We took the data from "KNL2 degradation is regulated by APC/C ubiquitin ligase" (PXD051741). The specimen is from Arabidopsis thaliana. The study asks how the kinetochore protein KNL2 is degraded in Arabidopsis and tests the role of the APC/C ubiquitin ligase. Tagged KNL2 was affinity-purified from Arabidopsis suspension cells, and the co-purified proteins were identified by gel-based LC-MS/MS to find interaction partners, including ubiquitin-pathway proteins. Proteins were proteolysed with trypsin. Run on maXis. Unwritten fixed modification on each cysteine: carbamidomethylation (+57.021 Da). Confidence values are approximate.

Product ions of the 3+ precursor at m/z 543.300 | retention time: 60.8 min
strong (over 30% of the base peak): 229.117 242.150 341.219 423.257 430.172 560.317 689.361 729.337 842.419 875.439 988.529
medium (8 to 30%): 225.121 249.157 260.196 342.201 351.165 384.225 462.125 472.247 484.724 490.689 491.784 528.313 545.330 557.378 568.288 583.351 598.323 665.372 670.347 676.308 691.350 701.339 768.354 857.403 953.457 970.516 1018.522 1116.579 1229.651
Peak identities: 260.196: y(2); 423.257: y(3); 560.317: y(4); 689.361: y(5); 875.439: y(6); 988.529: y(7); 1116.579: y(8); 1229.651: y(9); 970.516: y(7)-H2O; 341.219: internal VLQ; 342.201: internal EVL; 430.172: internal EHY
Matches:
* AVEVLQLWEHYLK [firm]
Formula: C78H118N18O20
Share of listed intensity explained: 43%
Bond coverage: 8 of 12
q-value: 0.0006
Observed mass: 1626.878 Da